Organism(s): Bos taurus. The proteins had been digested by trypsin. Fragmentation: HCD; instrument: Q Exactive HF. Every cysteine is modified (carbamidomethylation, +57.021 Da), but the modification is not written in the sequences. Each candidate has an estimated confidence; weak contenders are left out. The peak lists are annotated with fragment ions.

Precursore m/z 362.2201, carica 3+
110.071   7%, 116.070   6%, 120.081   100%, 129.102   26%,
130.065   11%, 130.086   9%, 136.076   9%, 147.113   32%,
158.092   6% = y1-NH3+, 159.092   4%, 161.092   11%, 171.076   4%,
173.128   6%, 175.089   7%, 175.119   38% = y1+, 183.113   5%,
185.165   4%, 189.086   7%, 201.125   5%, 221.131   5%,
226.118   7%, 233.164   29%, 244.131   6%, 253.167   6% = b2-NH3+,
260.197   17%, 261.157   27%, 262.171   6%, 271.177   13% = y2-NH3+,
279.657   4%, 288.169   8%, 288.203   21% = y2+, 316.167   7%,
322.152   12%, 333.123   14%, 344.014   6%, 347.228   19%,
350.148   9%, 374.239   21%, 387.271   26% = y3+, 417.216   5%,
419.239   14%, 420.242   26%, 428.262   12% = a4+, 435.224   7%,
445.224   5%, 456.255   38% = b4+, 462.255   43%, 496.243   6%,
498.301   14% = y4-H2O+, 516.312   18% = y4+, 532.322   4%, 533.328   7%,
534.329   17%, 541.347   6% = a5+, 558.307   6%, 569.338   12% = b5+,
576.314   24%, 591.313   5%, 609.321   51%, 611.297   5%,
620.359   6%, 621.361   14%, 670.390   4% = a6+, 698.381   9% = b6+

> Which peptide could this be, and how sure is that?
LRGELEVLR, confident, 99%

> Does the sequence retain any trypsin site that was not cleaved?
Missed cleavage count: 1; located after R2.

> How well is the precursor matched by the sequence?
-1.4 ppm, based on a calculated m/z of 362.2206.

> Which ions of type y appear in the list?
y1, y2, y3 and y4.

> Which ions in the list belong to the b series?
b4, b5 and b6.